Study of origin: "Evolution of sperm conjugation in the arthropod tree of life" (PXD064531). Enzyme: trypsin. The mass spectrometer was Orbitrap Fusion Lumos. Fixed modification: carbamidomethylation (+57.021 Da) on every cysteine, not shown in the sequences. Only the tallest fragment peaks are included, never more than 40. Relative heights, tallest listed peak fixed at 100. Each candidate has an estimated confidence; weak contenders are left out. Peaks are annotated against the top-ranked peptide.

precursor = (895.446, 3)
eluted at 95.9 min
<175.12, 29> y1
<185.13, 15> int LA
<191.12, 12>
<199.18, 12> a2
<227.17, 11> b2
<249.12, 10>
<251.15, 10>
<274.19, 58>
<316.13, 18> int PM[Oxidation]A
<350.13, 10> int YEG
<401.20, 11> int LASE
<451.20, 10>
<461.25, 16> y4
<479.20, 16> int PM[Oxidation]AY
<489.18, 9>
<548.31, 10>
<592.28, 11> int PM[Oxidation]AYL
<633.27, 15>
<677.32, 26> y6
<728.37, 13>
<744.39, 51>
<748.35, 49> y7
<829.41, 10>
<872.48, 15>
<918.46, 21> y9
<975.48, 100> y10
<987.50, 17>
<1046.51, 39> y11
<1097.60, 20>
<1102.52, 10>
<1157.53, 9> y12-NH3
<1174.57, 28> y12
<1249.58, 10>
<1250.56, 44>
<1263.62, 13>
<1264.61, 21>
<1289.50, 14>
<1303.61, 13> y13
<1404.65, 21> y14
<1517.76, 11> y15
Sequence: LLYEGIPM[Oxidation]AYLTEQAGGLASEGTQR
Reliability: 0.99
Alternatives: nothing close
Bond coverage: 12 of 24
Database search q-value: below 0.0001
Protein: Fructose-1,6-bisphosphatase isozyme 2 (g.32599, A0A1B6FUN3)
Measured neutral mass: 2683.316 Da
Residues the ladder does not order: Y3-Y10, G17-L18, S20-E21, G22-Q24